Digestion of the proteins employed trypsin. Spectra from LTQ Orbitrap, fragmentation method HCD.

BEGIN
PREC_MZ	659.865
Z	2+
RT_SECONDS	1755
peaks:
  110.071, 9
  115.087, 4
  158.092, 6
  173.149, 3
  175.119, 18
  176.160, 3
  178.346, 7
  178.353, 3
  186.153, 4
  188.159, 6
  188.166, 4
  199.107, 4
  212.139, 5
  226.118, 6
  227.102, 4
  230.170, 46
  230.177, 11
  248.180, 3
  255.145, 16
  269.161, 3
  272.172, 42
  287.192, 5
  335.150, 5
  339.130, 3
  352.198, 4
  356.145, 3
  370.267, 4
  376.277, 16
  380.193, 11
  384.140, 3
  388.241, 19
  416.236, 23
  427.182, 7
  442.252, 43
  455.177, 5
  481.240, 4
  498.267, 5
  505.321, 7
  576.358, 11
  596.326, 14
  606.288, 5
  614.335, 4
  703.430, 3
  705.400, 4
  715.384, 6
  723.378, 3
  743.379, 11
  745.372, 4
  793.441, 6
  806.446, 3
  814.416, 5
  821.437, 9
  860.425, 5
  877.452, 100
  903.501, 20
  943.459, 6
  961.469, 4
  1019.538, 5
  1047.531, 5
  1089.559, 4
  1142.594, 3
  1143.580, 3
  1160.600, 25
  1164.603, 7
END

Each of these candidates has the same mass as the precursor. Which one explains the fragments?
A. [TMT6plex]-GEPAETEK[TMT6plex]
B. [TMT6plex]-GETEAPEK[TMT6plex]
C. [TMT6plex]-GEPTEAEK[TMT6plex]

The answer is C, [TMT6plex]-GEPTEAEK[TMT6plex]. Ion types: b and y; matched: 8 for A, 7 for B and 12 for C.

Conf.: 0.99
Peak annotations: 230.17 is intact tag; 287.19 is b1; 376.28 is y1; 388.24 is a2; 416.24 is b2; 505.32 is y2; 576.36 is y3; 596.33 is b4-H2O; 614.34 is b4; 705.40 is y4; 715.38 is a5; 743.38 is b5; 806.45 is y5; 814.42 is b6; 903.50 is y6; 943.46 is b7